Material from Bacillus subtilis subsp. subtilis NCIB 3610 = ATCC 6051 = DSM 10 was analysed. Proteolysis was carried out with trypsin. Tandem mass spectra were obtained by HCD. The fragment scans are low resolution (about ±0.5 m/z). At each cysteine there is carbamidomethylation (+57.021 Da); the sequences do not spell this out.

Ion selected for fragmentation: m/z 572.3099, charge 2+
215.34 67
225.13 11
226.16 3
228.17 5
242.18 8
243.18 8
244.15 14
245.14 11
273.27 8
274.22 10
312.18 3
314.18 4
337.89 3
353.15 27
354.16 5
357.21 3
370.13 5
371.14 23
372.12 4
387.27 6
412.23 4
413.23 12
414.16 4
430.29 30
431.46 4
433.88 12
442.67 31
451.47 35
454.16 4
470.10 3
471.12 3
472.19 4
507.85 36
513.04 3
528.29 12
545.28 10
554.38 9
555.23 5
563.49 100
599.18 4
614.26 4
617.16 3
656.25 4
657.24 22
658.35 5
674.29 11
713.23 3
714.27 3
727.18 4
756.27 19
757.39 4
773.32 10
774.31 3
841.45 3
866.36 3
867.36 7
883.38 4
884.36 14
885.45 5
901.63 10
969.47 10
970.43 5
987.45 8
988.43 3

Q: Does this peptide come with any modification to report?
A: None to report.

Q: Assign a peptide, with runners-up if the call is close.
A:
#1 EIQVEDVRR	0.99

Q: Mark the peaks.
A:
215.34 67 ?
225.13 11 b(2)-H2O
226.16 3 ?
228.17 5 ?
242.18 8 ?
243.18 8 b(2)
244.15 14 ?
245.14 11 ?
273.27 8 y(4)²⁺
274.22 10 ?
312.18 3 ?
314.18 4 y(2)-NH3
337.89 3 ?
353.15 27 b(3)-H2O
354.16 5 ?
357.21 3 ?
370.13 5 ?
371.14 23 b(3)
372.12 4 b(3) iso1
387.27 6 y(6)²⁺
412.23 4 y(3)-H2O
413.23 12 y(3)-NH3
414.16 4 y(3)-NH3 iso1
430.29 30 y(3)
431.46 4 y(3) iso1
433.88 12 ?
442.67 31 ?
451.47 35 y(7)²⁺
454.16 4 ?
470.10 3 ?
471.12 3 ?
472.19 4 ?
507.85 36 y(8)²⁺
513.04 3 ?
528.29 12 y(4)-NH3
545.28 10 y(4)
554.38 9 ?
555.23 5 ?
563.49 100 precursor-H2O²⁺
599.18 4 b(5)
614.26 4 ?
617.16 3 ?
656.25 4 y(5)-H2O
657.24 22 y(5)-NH3
658.35 5 y(5)-NH3 iso1
674.29 11 y(5)
713.23 3 ?
714.27 3 b(6)
727.18 4 ?
756.27 19 y(6)-NH3
757.39 4 y(6)-NH3 iso1
773.32 10 y(6)
774.31 3 y(6) iso1
841.45 3 ?
866.36 3 ?
867.36 7 ?
883.38 4 y(7)-H2O
884.36 14 y(7)-NH3
885.45 5 y(7)-NH3 iso1
901.63 10 y(7)
969.47 10 b(8)
970.43 5 b(8) iso1
987.45 8 ?
988.43 3 ?

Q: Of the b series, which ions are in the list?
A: b2, b3, b5, b6 and b8.

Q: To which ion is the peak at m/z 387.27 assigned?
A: You are looking at y(6)²⁺ at m/z 387.27, which corresponds to the last 6 residues (VEDVRR), charge 2+.